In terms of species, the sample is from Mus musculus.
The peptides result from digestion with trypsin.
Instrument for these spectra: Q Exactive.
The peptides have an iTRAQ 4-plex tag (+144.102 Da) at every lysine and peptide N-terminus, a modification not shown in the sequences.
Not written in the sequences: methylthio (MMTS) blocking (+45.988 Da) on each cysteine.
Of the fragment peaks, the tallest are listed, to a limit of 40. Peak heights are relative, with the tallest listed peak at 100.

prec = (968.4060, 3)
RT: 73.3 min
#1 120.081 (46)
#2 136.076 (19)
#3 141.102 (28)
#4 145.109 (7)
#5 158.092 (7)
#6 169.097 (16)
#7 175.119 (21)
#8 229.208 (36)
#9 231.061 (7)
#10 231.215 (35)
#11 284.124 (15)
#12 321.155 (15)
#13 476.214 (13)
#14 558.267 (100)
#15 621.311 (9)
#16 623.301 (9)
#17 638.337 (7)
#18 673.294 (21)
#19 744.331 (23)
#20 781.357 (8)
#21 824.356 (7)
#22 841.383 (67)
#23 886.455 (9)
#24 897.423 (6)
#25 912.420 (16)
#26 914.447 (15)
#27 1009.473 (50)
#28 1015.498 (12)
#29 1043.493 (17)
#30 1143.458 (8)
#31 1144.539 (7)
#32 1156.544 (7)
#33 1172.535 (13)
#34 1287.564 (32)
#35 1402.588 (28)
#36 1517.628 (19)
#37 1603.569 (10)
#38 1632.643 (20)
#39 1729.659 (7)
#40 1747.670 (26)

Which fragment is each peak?
175.119 y1
558.267 y4
673.294 y5
744.331 y6
841.383 y7
912.420 y8
1009.473 y9
1156.544 y10
638.337 b4
914.447 b6
1043.493 b7
1172.535 b8
1287.564 b9
1402.588 b10
1517.628 b11
1632.643 b12
1747.670 b13
158.092 y1-NH3
321.155 y2-NH3
824.356 y7-NH3
621.311 b4-NH3
897.423 b6-NH3
1729.659 b13-H2O
886.455 a6
1015.498 a7
1144.539 a8
141.102 int PA-CO
169.097 int PA
231.061 int DD
284.124 int PAD
120.081 Imm-F
136.076 Imm-Y
145.109 tag ion

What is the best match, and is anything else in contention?
  SYSRFEEEDDDDDFPAPADGYYR (99%)

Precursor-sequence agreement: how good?
m/z calculated: 968.4061. Resulting error: -0.1 ppm.

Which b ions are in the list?
b4, b6, b7, b8, b9, b10, b11, b12 and b13.

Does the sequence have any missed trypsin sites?
Yes, 1; the enzyme did not cut after R4.

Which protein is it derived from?
Synaptic vesicle glycoprotein 2A (Sv2a, Q9JIS5), residues 45 to 67.